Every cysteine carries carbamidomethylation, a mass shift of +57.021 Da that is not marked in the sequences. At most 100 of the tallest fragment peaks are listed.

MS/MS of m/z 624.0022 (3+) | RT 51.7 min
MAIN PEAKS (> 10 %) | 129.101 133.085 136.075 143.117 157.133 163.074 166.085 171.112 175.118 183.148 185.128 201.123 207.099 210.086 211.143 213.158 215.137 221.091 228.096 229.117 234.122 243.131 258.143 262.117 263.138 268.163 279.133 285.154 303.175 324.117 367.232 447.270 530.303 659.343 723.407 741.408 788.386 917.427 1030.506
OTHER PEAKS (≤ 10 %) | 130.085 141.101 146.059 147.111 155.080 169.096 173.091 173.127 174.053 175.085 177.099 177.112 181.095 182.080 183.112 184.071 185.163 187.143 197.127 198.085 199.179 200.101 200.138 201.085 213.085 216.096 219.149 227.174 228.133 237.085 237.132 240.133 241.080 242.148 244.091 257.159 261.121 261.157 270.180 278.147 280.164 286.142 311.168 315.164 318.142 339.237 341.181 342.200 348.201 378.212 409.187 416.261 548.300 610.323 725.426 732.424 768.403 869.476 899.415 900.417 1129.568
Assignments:
| m/z | ion |
|---|---|
| 175.12 | y1+ |
| 303.18 | y2+ |
| 416.26 | y3+ |
| 530.30 | y4+ |
| 659.34 | y5+ |
| 788.39 | y6+ |
| 917.43 | y7+ |
| 1030.51 | y8+ |
| 1129.57 | y9+ |
| 185.13 | b2+ |
| 242.15 | b3+ |
| 741.41 | b8+ |
| 899.42 | y7-H2O+ |
| 311.17 | b4-H2O+ |
| 723.41 | b8-H2O+ |
| 157.13 | a2+ |
| 198.09 | internal GSA-H2O |
| 216.10 | internal GSA |
| 240.13 | internal IGS-H2O |
| 258.14 | internal IGS |
| 315.16 | internal GSAV |
| 342.20 | internal VLE |
| 900.42 | y7-H2O+ isotope |
Leading candidate: AIGSAVLEVIEEENLQR, probability 0.99
PTMs: none
Elemental formula: C80H136N22O29
Theoretical neutral mass: 1868.9844 Da
Share of listed intensity explained: 29%
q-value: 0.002
Precursor neutral mass: 1868.985 Da
Specificity: one end was not made by the enzyme

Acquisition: Runs compare knockout and wild-type samples across two acquisition batches. The later batch pairs liver and lung samples from individual knockout and wild-type animals; the earlier batch splits samples into H and L groups. The proteins were cleaved with trypsin. For these spectra the fragmentation method was HCD.